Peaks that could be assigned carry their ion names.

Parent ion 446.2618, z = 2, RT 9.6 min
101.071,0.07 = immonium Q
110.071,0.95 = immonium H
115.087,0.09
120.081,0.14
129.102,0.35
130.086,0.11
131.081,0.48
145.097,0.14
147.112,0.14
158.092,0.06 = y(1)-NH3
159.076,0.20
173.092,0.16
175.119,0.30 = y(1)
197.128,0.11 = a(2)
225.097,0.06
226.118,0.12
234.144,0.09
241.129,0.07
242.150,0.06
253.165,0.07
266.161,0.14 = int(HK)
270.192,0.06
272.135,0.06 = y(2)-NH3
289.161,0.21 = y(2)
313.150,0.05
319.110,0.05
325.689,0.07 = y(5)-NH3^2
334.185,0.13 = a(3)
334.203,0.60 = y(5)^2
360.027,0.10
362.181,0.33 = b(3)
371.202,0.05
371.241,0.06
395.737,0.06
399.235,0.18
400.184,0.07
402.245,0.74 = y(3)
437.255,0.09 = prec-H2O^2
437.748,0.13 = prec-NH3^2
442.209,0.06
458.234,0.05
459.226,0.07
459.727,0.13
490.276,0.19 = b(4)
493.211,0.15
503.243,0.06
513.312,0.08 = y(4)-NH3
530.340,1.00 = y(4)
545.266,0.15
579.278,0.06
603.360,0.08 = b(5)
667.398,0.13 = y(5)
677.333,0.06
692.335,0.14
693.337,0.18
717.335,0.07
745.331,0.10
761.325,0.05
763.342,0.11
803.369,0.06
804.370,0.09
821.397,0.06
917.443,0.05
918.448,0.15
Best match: [Gln->pyro-Glu]-QIHKLNR
Conf.: 0.98
Mods: cyclisation to pyroglutamate on the N-terminus | Elemental formula: C39H66N14O10 | Monoisotopic mass: 890.5086 Da | Mass error: +0.5 ppm | Intensity explained: 53% | Bonds covered: 5 of 6 | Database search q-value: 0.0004 | Observed mass: 890.509 Da | Order not fixed by the main ion series: Q1-I2
Further peaks fit a co-eluting peptide: SATASPQFSSHSK, 3+, precursor 445.55. Ions: y(1) (147.112); b(2) (159.076); y(2) (234.144); y(3) (371.202); y(4) (458.234); y(5) (545.266); y(6) (692.335); y(8) (917.443)

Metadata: Taxonomy: Homo sapiens. Sample conditions: material: right atrium biopsy; clinical group: mitral valve regurgitation; fraction: 9. Digestion: trypsin. How were the spectra acquired? On Q Exactive, using HCD.